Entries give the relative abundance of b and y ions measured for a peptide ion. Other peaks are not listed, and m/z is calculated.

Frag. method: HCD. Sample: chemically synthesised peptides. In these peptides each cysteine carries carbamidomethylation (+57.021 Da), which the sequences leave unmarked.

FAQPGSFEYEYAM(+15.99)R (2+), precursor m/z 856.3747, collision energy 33
175.119/11.9% "y1"
219.113/50.7% "b2"
322.154/5.1% "y2"
347.171/28.1% "b3"
393.191/10.5% "y3"
444.224/1.7% "b4"
556.255/22.3% "y4"
588.278/1.3% "b6"
683.293/44.3% "y11^2+"
685.297/17.6% "y5"
735.346/0.9% "b7"
848.361/40.7% "y6"
977.403/32.2% "y7"
1124.472/20.4% "y8"
1211.504/13.7% "y9"
1268.525/28.6% "y10"
1365.578/100.0% "y11"

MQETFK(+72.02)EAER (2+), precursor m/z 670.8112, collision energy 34
175.119/71.9% "y1"
260.106/31.3% "b2"
304.162/6.5% "y2"
375.199/19.0% "y3"
389.149/8.7% "b3"
504.241/25.2% "y4"
704.357/34.5% "y5"
851.426/36.8% "y6"
952.473/59.0% "y7"
1081.516/100.0% "y8"
1209.575/11.3% "y9"

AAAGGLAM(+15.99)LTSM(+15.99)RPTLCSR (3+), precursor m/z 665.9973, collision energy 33
143.081/100.0% "b2"
175.119/72.2% "y1"
214.119/32.9% "b3"
262.151/10.6% "y2"
271.140/17.8% "b4"
318.660/40.2% "y5^2+"
328.162/18.8% "b5"
863.426/14.3% "y15^2+"

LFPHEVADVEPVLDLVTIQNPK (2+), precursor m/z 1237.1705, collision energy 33
147.113/22.2% "y1"
244.166/74.3% "y2"
261.160/22.6% "b2"
358.208/44.2% "y3"
358.213/44.2% "b3"
486.267/39.8% "y4"
495.271/17.3% "b4"
599.351/21.8% "y5"
624.314/47.6% "b5"
667.343/6.8% "b12^2+"
700.399/67.1% "y6"
723.382/33.5% "b6"
794.420/20.4% "b7"
799.467/11.8% "y7"
909.446/38.8% "b8"
912.551/28.3% "y8"
1008.515/36.2% "b9"
1027.578/17.9% "y9"
1058.568/8.2% "y19^2+"
1058.570/8.2% "b19^2+"
1107.094/27.3% "y20^2+"
1137.557/56.5% "b10"
1140.662/13.3% "y10"
1333.679/9.4% "b12"
1336.783/100.0% "y12"
1446.763/7.5% "b13"
1465.826/36.7% "y13"
1561.790/10.1% "b14"
1564.895/17.4% "y14"
1674.874/7.0% "b15"
1679.921/20.5% "y15"
1750.958/26.5% "y16"
1773.942/5.9% "b16"
1850.027/15.7% "y17"
1979.070/11.9% "y18"

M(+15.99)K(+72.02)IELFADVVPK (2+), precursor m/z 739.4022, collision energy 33
147.113/27.4% "y1"
244.166/100.0% "y2"
343.234/13.6% "y3"
348.159/48.3% "b2"
442.302/5.0% "y4"
461.241/34.9% "b7^2+"
461.243/34.9% "b3"
557.329/6.0% "y5"
590.285/12.2% "b4"
628.366/7.3% "y6"
703.370/15.7% "b5"
775.435/14.4% "y7"
850.438/6.1% "b6"
888.519/9.1% "y8"
1017.562/29.7% "y9"
1036.502/13.0% "b8"
1130.646/17.4% "y10"

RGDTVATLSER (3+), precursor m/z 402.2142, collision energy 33
175.119/100.0% "y1"
214.130/4.8% "b2"
304.162/6.1% "y2"
329.157/32.7% "b3"
391.194/41.6% "y3"
430.204/51.4% "b4"
504.278/22.1% "y4"
529.273/26.9% "b5"
600.310/10.7% "b6"
605.325/27.5% "y5"
676.362/13.6% "y6"
701.358/3.3% "b7"
775.431/3.1% "y7"

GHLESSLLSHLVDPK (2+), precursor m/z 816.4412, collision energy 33
147.113/25.6% "y1"
195.088/89.9% "b2"
244.166/100.0% "y2"
308.172/39.0% "b3"
359.193/7.4% "y3"
437.214/12.0% "b4"
531.272/5.0% "b10^2+"
571.345/7.0% "y5"
611.278/5.3% "b6"
694.862/11.6% "b13^2+"
708.404/5.0% "y6"
724.362/7.6% "b7"
743.388/4.7% "b14^2+"
837.446/5.9% "b8"
908.520/7.2% "y8"
924.479/11.0% "b9"
1108.636/4.7% "y10"
1174.621/8.0% "b11"
1195.668/22.9% "y11"
1273.690/7.8% "b12"
1324.711/12.3% "y12"
1388.717/27.3% "b13"
1437.795/14.1% "y13"

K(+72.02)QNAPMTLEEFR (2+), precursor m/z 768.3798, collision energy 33
175.119/8.5% "y1"
322.187/9.3% "y2"
329.182/25.9% "b2"
443.225/22.8% "b3"
451.230/7.3% "y3"
511.752/4.3% "y8^2+"
514.262/16.0% "b4"
547.271/0.5% "y9^2+"
580.273/6.5% "y4"
693.357/5.0% "y5"
742.355/1.2% "b6"
794.404/6.6% "y6"
925.445/5.6% "y7"
1022.498/100.0% "y8"
1093.535/23.7% "y9"
1207.578/62.1% "y10"
1335.636/7.1% "y11"

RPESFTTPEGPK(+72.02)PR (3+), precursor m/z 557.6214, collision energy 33
175.119/23.9% "y1"
254.161/4.9% "b2"
272.172/18.1% "y2"
285.174/14.6% "y4^2+"
309.156/1.5% "b5^2+"
313.685/13.0% "y5^2+"
359.680/1.6% "b6^2+"
383.204/5.2% "b3"
426.732/44.8% "y7^2+"
470.236/12.7% "b4"
472.288/7.5% "y3"
477.256/3.9% "y8^2+"
569.341/40.4% "y4"
617.304/15.8% "b5"
626.362/100.0% "y5"
700.346/30.5% "b12^2+"
718.352/20.7% "b6"
755.405/45.0% "y6"
819.400/44.7% "b7"
852.457/81.7% "y7"
1045.495/4.2% "b9"
1102.516/2.6% "b10"